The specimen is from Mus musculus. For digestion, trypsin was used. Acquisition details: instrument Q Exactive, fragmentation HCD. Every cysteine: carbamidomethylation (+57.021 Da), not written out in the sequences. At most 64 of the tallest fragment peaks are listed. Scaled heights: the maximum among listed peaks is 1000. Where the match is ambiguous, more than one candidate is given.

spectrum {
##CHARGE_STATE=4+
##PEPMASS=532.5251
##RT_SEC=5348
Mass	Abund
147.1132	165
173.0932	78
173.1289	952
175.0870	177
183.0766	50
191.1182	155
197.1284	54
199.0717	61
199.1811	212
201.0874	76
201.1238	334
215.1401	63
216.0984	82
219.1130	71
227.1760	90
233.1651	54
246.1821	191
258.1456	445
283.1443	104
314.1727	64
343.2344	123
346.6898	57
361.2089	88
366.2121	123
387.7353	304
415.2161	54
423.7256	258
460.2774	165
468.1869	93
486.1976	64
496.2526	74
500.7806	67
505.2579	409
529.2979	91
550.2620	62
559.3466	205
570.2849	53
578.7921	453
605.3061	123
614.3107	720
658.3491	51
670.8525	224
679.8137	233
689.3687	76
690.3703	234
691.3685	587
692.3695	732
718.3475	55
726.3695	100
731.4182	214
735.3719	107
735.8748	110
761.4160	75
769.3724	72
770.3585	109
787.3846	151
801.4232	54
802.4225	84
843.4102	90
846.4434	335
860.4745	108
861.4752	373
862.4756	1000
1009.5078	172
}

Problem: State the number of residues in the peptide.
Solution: Length: 18 residues.

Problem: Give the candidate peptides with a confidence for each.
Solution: LITNSEEIAFYN[+0.9840]GNKREK (confident, 99%)

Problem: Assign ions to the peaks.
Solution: 147.1132 = y1, 199.1811 = a2, 227.1760 = b2, 258.1456 = y2-H2O, 314.1727 = internal-EIA, 366.2121 = y6²⁺, 415.2161 = y7-NH3²⁺, 423.7256 = y7²⁺, 496.2526 = y8-H2O²⁺, 505.2579 = y8²⁺, 529.2979 = b5, 578.7921 = y9²⁺, 605.3061 = y10-H2O²⁺, 614.3107 = y10²⁺, 670.8525 = y11²⁺, 726.3695 = y12-H2O²⁺, 731.4182 = y6, 735.3719 = y12²⁺, 735.8748 = y12²⁺+i, 769.3724 = b7-H2O, 770.3585 = b7-NH3, 787.3846 = b7, 843.4102 = y14²⁺, 846.4434 = y7, 1009.5078 = y8